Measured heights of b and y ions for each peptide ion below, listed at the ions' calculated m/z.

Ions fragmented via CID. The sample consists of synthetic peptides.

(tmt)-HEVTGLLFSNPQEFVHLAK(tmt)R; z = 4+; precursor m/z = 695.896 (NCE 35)
248.6395:30 (b2++)
298.1737:20 (b3++)
348.6975:20 (b4++)
358.7527:20 (y4++)
367.2291:40 (b1)
377.2083:320 (b5++)
427.2821:40 (y5++)
433.7503:739 (b6++)
452.9365:10 (y9+++)
476.8163:130 (y6++)
485.2874:370 (y10+++)
490.2923:889 (b7++)
496.2717:50 (b2)
523.3017:140 (y11+++)
532.3768:20 (y2)
550.3505:60 (y7++)
552.3124:120 (y12+++)
563.8265:380 (b8++)
595.3401:240 (b3)
601.3352:420 (y13+++)
603.4139:50 (y3)
607.3425:210 (b9++)
614.8718:140 (y8++)
639.0299:210 (y14+++)
664.3640:400 (b10++)
676.7246:539 (y15+++)
712.8904:40 (b11++)
716.4980:20 (y4)
726.7230:10 (b17+++)
727.4275:959 (y10++)
729.4143:90 (y17+++)
750.4020:20 (b18+++)
753.4092:170 (b5)
762.4371:40 (y18+++)
776.9197:40 (b12++)
784.4490:300 (y11++)
805.4513:20 (y19+++)
827.9650:879 (y12++)
841.4410:40 (b13++)
853.5569:10 (y5)
866.4933:280 (b6)
869.4880:70 (b19+++)
901.4991:999 (y13++)
914.9752:40 (b14++)
958.0412:280 (y14++)
964.5094:80 (b15++)
979.5774:200 (b7)
1014.5833:40 (y15++)
1033.0388:20 (b16++)
1043.0940:40 (y16++)
1089.5809:20 (b17++)
1093.6178:10 (y17++)
1126.6458:20 (b8)
1213.6779:20 (b9)
1327.7208:30 (b10)

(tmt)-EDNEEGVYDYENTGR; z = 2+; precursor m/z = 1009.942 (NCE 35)
333.1881:10 (y3)
359.2128:50 (b1)
447.2310:110 (y4)
474.2397:280 (b2)
576.2736:30 (y5)
588.2827:80 (b3)
651.7835:10 (y11++)
716.3047:20 (y12++)
717.3253:160 (b4)
739.3369:999 (y6)
830.8397:20 (y14++)
846.3679:300 (b5)
854.3639:80 (y7)
903.3893:210 (b6)
1002.4578:60 (b7)
1017.4272:60 (y8)
1116.4956:40 (y9)
1165.5211:110 (b8)
1173.5171:300 (y10)
1280.5480:819 (b9)
1302.5597:150 (y11)
1431.6023:40 (y12)
1443.6113:60 (b10)
1545.6453:280 (y13)
1572.6539:110 (b11)
1660.6721:70 (y14)
1686.6969:20 (b12)
1844.7660:40 (b14)

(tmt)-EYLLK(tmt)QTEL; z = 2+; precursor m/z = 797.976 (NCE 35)
359.2128:190 (b1)
522.2761:230 (b2)
553.3547:300 (b5++)
617.3840:380 (b6++)
618.8737:10 (y8++)
635.3602:290 (b3)
667.9078:400 (b7++)
732.4291:999 (b8++)
748.4443:240 (b4)
847.5087:300 (y5)
960.5927:260 (y6)
1073.6768:170 (y7)
1105.7021:110 (b5)
1233.7607:20 (b6)
1236.7401:230 (y8)

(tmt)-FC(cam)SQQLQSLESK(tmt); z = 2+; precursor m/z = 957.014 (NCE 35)
376.2757:592 (y1)
377.2386:296 (b1)
463.3078:740 (y2)
537.2693:259 (b2)
581.3375:74 (y8++)
592.3503:407 (y3)
624.3013:148 (b3)
645.3668:74 (y9++)
705.4344:333 (y4)
752.3599:407 (b4)
768.8981:148 (y11++)
792.4664:962 (y5)
880.4185:999 (b5)
920.5250:592 (y6)
993.5025:592 (b6)
1033.6091:592 (y7)
1121.5610:814 (b7)
1161.6677:333 (y8)
1208.5931:370 (b8)
1289.7262:148 (y9)
1321.6772:222 (b9)
1376.7583:296 (y10)
1450.7197:481 (b10)
1536.7889:370 (y11)
1537.7518:407 (b11)

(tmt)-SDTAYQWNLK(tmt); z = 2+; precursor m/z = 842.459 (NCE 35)
317.2022:90 (b1)
376.2757:519 (y1)
432.2292:999 (b2)
489.3598:360 (y2)
533.2769:290 (b3)
576.3242:120 (y7++)
603.4027:549 (y3)
604.3140:659 (b4)
767.3773:559 (b5)
789.4821:799 (y4)
895.4359:679 (b6)
917.5406:430 (y5)
1080.6040:599 (y6)
1081.5151:460 (b7)
1151.6411:300 (y7)
1195.5581:380 (b8)
1252.6887:909 (y8)
1308.6422:410 (b9)
1367.7157:150 (y9)

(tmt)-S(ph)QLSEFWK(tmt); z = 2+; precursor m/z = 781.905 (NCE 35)
376.2757:799 (y1)
397.1686:310 (b1)
463.2527:20 (y5++)
519.7947:220 (y6++)
525.2272:60 (b2)
562.3550:609 (y2)
583.8240:20 (y7++)
638.3112:470 (b3)
709.4235:999 (y3)
725.3433:569 (b4)
838.4661:440 (y4)
854.3858:220 (b5)
925.4981:969 (y5)
1001.4542:290 (b6)
1038.5822:340 (y6)
1166.6407:579 (y7)
1187.5336:320 (b7)